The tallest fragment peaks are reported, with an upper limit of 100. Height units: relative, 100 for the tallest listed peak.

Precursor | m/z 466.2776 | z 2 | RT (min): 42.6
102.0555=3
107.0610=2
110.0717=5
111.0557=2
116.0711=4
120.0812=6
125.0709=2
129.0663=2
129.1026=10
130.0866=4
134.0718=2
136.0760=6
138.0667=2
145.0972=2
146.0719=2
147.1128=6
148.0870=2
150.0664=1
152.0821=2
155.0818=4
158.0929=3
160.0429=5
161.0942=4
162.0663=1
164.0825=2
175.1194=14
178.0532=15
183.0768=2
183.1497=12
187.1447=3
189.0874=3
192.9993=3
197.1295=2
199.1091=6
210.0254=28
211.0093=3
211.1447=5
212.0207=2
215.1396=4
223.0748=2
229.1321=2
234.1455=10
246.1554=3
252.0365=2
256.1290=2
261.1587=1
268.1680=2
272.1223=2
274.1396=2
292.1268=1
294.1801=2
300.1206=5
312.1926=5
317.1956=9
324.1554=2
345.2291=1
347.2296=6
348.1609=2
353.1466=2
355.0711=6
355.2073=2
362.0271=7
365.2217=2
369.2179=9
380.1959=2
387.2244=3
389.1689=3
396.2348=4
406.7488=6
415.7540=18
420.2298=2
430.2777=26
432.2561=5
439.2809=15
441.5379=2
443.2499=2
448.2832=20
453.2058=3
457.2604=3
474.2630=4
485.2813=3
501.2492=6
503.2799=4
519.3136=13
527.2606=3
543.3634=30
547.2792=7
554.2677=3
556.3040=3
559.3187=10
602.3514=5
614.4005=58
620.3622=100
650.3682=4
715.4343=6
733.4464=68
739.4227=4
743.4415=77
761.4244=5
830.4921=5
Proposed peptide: TPIAAFRR
Confidence in the match: 90%
Competing matches: nothing close
Chemical formula: C42H70N14O10 | Matched intensity: 29% | Backbone bonds with an ion: 4 of 7 | Source protein: Uncharacterized protein (CHLRE_17g699150v5, A0A2K3CNT2) | Species: Chlamydomonas reinhardtii | Precursor neutral mass: 930.541 Da | Order not shown by the fragments: A4-R7
Peak identities: 120.08 [F immonium], 158.09 [y1-NH3], 175.12 [y1], 199.11 [b2], 294.18 [b3-H2O], 312.19 [b3], 365.22 [b4-H2O], 415.75 [y7 2+], 620.36 [y5], 733.45 [y6], 739.42 [b7-H2O], 830.49 [y7]
Probable co-eluting peptide: STEALLAAR, 2+, precursor 466.26. Ions: 189.09 [b2], 246.16 [y2], 317.20 [y3], 389.17 [b4], 430.28 [y4], 543.36 [y5], 614.40 [y6], 743.44 [y7]

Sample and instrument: The analysed material came from Chlamydomonas reinhardtii. The sample was digested using trypsin. The instrument in this experiment was Q Exactive HF.